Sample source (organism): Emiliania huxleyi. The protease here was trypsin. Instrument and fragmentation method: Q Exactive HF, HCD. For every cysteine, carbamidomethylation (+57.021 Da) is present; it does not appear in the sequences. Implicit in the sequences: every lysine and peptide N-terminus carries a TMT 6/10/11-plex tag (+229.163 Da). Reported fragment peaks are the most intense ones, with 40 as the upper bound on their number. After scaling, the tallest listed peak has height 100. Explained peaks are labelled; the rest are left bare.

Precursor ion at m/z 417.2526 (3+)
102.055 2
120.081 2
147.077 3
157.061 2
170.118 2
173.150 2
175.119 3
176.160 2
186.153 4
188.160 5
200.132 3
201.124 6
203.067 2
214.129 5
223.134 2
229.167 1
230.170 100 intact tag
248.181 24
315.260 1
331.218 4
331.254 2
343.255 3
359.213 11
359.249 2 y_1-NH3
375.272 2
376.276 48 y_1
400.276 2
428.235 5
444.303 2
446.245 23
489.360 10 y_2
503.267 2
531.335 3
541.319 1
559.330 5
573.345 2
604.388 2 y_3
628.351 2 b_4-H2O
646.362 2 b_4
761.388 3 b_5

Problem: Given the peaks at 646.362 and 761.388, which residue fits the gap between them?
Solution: For a gap of 115.026, the match is aspartate (D), with residue mass 115.027.

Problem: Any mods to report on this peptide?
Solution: No, there is none to report.

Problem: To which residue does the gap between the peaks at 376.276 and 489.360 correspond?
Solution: The spacing comes out at 113.084. That corresponds to leucine or isoleucine (L/I), residue mass 113.084.

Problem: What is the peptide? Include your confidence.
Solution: SLDTDLK, probability 0.90

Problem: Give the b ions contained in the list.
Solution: b4 and b5.

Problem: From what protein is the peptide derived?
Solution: Uncharacterized protein (EMIHUDRAFT_100399, R1CX22), residues 759 to 765.

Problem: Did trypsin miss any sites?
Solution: It has none.

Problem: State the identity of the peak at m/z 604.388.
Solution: It is y_3 at m/z 604.388: the last 3 residues (DLK), charge 1+.